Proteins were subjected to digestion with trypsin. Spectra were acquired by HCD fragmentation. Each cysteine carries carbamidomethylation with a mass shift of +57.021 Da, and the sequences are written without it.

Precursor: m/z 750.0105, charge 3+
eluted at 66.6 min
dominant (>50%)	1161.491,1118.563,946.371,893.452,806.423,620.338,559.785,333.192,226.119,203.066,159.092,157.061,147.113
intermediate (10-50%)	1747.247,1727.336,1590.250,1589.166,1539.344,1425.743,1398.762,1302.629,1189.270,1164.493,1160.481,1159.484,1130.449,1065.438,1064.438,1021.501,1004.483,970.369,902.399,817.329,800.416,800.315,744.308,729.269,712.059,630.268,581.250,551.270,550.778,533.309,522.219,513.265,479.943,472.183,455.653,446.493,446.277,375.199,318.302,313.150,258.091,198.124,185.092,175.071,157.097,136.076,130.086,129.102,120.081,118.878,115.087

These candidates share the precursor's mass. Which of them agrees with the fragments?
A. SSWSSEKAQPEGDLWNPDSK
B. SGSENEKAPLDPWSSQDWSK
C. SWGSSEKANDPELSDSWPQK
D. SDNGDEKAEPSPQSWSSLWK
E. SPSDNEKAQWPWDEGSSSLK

D
The b and y ions that match come to 2 for A, 1 for B, 2 for C, 15 for D and 2 for E.

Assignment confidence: high
Fragment assignments:
y1: 147.113
y2: 333.192
y3: 446.277
y4: 533.309
y5: 620.338
y6: 806.423
y7: 893.452
y8: 1021.501
y9: 1118.563
y9 2+: 559.785
b2: 203.066
b8: 817.329
b9: 946.371
b10 2+: 522.219
b11: 1130.449
y1-H2O: 129.102
y1-NH3: 130.086
y8-NH3: 1004.483
y9-H2O 2+: 550.778
y9-NH3 2+: 551.270
b7-NH3: 729.269
b8-NH3: 800.315
a2: 175.071
internal-PS-CO: 157.097
internal-PS: 185.092
internal-PQ-CO: 198.124
internal-PQ: 226.119
internal-SPQ: 313.150
imm(W): 159.092